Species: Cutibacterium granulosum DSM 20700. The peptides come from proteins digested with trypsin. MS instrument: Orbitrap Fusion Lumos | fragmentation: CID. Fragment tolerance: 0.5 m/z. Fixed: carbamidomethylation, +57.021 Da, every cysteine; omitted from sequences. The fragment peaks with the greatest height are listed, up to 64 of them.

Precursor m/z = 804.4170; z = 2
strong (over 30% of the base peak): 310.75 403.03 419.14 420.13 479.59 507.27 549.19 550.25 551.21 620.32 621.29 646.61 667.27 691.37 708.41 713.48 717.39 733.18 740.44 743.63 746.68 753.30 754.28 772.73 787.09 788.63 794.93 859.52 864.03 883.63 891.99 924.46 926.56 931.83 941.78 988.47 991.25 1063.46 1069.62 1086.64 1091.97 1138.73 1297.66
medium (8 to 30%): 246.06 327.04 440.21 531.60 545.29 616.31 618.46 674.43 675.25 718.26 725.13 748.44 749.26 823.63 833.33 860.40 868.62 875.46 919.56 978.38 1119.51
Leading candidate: SSMTVNLALALAGM[Oxidation]GR
Est. probability: 0.60
Alternative assignments: SSM[Oxidation]TVNLALALAGMGR (prob. 0.30)
The doubt is over which residue is modified.
Fragment assignments (first sequence): y5+ 507.27 | y7+ 691.37 | y8++ 403.03 | y9+ 875.46 | y14++ 717.39 | b7+ 733.18 | y7-NH3+ 674.43 | y6+ or b6+ 620.32 | y10+ or b10+ 988.47